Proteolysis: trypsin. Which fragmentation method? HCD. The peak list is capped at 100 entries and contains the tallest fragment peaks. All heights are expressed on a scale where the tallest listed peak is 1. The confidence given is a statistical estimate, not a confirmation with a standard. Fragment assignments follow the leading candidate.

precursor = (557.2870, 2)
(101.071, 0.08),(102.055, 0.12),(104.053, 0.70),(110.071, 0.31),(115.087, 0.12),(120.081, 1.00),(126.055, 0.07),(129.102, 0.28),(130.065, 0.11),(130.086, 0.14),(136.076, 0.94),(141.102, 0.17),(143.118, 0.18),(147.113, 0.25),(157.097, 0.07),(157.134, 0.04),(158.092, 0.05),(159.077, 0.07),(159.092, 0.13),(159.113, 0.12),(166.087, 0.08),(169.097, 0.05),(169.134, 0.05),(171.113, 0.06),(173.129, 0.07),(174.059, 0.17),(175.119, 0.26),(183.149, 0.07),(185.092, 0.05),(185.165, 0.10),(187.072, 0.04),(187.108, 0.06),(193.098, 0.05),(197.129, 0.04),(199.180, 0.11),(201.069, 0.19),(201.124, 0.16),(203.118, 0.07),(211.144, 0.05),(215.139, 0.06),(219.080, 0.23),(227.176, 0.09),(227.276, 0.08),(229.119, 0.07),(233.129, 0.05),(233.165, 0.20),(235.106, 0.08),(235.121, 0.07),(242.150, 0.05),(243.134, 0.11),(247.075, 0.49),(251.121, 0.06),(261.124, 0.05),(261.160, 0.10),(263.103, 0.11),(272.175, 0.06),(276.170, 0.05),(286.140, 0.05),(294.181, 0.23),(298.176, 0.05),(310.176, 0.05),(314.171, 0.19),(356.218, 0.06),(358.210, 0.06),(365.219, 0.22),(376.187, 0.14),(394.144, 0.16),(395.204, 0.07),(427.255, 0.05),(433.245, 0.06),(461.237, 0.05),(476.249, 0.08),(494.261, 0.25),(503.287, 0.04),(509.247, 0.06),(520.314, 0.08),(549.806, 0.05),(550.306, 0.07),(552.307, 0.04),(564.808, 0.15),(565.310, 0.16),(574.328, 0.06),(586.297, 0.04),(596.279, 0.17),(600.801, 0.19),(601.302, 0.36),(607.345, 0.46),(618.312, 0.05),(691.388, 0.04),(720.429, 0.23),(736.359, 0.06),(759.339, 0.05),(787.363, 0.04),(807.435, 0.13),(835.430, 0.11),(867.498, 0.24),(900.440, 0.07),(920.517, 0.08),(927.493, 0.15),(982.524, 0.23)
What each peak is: 147.113 is y1 +K; 294.181 is y2 +F; 365.219 is y3 +A; 494.261 is y4 +E; 607.345 is y5 +I; 720.429 is y6 +I; 867.498 is y7 +F; 982.524 is y8 +D; 247.075 is b2 +MD; 394.144 is b3 +F; 129.102 is y1-H2O; 130.086 is y1-NH3; 276.170 is y2-H2O; 476.249 is y4-H2O; 219.080 is a2; 314.171 is internal-IEA; 356.218 is internal-IIE; 376.187 is internal-DFI; 427.255 is internal-IIEA; 461.237 is internal-IEAF; 503.287 is internal-FIIE; 102.055 is Imm-E; 104.053 is Imm-M; 120.081 is Imm-F
Candidates, best first:
* MDFIIEAFK (high, 99%)
Mods: none
Calculated mass: 1112.5576 Da
Error: +1.6 ppm
Explained intensity: 43%
Cleavages seen: 8 of 8
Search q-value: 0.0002
Termini: one end was not made by the enzyme
Residues the ladder does not order: none